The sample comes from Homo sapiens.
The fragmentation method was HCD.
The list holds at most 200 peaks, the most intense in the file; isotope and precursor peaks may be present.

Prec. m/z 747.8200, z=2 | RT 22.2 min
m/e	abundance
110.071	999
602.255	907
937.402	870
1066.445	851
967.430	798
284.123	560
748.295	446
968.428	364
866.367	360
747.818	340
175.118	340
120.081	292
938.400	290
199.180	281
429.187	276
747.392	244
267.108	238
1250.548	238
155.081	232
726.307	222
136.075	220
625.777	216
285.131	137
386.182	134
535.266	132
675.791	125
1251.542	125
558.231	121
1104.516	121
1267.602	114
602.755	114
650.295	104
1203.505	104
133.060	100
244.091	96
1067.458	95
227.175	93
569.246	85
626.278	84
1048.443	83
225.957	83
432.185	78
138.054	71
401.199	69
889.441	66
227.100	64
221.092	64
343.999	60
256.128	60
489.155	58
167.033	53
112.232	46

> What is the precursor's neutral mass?
Subtract 1.00728 from the m/z and multiply the result by 2: 1493.625 Da.

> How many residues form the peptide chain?
12 residues in total.

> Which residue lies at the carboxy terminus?
R = arginine.

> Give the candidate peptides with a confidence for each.
(carb)-TFHEASEDC(cam)ISR (confidence 99%)

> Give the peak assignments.
y1	175.118
y4	535.266
y5	650.295
y7	866.367
y8	937.402
y9	1066.445
y10	1203.505
y10^2	602.255
y11^2	675.791
b3	429.187
b4	558.231
y9-H2O	1048.443
precursor^2	747.818
int(HE)	267.108
Imm-H	110.071
Imm-F	120.081
y10^2 iso1	602.755
y8 iso1	938.400